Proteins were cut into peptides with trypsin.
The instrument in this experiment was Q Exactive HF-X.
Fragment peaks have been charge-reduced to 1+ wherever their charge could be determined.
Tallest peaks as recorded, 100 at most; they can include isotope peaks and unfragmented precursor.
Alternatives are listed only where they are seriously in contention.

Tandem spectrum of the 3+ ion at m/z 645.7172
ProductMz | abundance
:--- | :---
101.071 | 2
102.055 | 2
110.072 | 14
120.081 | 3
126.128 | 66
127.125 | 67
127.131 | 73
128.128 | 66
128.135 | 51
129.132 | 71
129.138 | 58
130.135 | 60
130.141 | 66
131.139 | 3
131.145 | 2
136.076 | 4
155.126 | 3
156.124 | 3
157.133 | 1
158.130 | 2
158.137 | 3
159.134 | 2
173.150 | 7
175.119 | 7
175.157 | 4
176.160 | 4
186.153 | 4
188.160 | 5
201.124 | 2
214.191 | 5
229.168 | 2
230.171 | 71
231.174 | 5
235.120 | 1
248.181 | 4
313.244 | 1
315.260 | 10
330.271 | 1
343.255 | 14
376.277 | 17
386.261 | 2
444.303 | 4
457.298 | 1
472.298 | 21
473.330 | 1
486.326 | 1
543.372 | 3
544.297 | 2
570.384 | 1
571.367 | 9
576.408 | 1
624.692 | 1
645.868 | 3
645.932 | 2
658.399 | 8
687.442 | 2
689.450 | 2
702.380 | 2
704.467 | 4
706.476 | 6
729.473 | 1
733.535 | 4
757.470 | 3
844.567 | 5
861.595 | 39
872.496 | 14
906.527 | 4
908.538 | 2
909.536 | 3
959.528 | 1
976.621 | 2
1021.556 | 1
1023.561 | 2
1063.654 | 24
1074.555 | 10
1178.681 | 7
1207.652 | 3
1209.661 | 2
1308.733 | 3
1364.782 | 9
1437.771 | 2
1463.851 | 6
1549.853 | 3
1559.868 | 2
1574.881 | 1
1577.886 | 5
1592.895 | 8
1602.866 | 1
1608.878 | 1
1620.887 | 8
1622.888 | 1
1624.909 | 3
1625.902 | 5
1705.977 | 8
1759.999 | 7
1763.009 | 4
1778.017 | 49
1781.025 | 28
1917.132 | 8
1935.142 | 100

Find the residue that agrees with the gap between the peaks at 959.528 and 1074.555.
The spacing of 115.027 matches aspartate (D), whose residue mass is 115.027.

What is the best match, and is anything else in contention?
- (tmt)-LEVSVDSDQK(tmt)K(tmt) (almost certain)

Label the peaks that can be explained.
101.071  Q immonium
102.055  E immonium
126.128  tag reporter
127.125  tag reporter
127.131  tag reporter
128.128  tag reporter
128.135  tag reporter
129.132  tag reporter
129.138  tag reporter
130.135  tag reporter
130.141  tag reporter
131.139  tag reporter
131.145  tag reporter
230.171  tag ion
231.174  tag ion M+1
315.260  a1
343.255  b1
376.277  y1
444.303  a2
472.298  b2
543.372  a3
571.367  b3
658.399  b4
729.473  a5
733.535  y2
757.470  b5
844.567  y3-NH3
861.595  y3
872.496  b6
959.528  b7
976.621  y4
1063.654  y5
1074.555  b8
1178.681  y6
1364.782  y8
1463.851  y9
1559.868  b10
1574.881  y10-H2O
1592.895  y10
1935.142  prec